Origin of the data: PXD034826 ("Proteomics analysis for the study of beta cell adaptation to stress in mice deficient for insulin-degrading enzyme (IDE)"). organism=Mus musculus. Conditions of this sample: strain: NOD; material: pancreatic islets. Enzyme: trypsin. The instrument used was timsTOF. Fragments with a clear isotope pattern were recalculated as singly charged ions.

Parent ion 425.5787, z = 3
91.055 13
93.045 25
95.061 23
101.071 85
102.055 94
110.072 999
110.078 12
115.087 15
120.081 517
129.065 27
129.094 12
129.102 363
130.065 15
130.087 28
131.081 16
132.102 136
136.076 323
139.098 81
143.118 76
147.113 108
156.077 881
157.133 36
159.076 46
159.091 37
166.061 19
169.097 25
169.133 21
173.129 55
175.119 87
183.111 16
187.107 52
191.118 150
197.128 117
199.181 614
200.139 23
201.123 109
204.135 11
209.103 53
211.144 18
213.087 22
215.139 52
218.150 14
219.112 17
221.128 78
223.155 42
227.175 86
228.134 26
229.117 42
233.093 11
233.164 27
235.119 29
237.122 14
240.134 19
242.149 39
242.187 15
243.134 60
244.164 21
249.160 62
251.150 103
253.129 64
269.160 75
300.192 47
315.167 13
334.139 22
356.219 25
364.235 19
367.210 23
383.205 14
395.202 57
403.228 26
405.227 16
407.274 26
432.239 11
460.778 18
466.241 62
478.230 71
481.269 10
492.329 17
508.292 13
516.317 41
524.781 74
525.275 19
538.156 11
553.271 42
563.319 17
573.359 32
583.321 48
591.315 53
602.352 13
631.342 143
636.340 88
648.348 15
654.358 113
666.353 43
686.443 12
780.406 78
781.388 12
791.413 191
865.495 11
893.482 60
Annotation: y1+ +H at 156.077; y2+ +L at 269.160; y3+ +N at 383.205; y5+ +SI at 583.321; y6+ +A at 654.358; y7+ +H at 791.413; y9++ +GL at 481.269; y10++ +S at 524.781; b2+ +LI at 227.175; y2-H2O+ at 251.150; y4-NH3++ at 240.134; y6-H2O+ at 636.340; a2+ at 199.181; internal-AS-CO at 131.081; internal-AS at 159.076; internal-IS-CO at 173.129; internal-IS-H2O at 183.111; internal-IN-CO at 200.139; internal-IS at 201.123; internal-HA at 209.103; internal-IN at 228.134; internal-SIN at 315.167; internal-SGLH at 395.202; imm(H) at 110.072
Peptide: LISGLHASINLH [0.99]
Molecular formula: C57H95N17O16; Theoretical neutral mass: 1273.7143 Da; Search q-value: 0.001; Organism: Mus musculus; Neutral mass: 1273.714 Da; Cleavage: one end was not made by the enzyme; Residues whose order the peaks leave open: G4-L5, S8-I9